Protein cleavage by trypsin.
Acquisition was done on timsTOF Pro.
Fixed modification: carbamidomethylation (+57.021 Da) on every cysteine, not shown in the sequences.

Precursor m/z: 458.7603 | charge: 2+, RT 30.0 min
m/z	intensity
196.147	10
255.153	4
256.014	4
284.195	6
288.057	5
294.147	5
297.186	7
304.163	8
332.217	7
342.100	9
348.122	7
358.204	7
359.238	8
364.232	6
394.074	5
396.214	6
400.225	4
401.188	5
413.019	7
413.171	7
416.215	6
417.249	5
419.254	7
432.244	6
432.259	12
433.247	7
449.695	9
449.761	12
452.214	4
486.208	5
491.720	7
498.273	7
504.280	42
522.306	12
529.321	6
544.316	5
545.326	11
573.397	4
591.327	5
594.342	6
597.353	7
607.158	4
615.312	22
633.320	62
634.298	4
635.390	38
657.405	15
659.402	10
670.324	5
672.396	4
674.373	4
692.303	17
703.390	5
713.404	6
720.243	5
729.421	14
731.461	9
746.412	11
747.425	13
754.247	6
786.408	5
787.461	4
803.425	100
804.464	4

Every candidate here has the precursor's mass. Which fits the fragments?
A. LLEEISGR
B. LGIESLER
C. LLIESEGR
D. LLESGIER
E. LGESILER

B fits best. The counts of b and y ions that match are 2 for A, 7 for B, 1 for C, 3 for D and 4 for E.

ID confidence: high
Explained peaks:
* 284.195 = b3
* 304.163 = y2
* 400.225 = y3-17
* 417.249 = y3
* 449.761 = precursor-18^2
* 504.280 = y4
* 615.312 = y5-18
* 633.320 = y5
* 746.412 = y6
* 786.408 = y7-17
* 803.425 = y7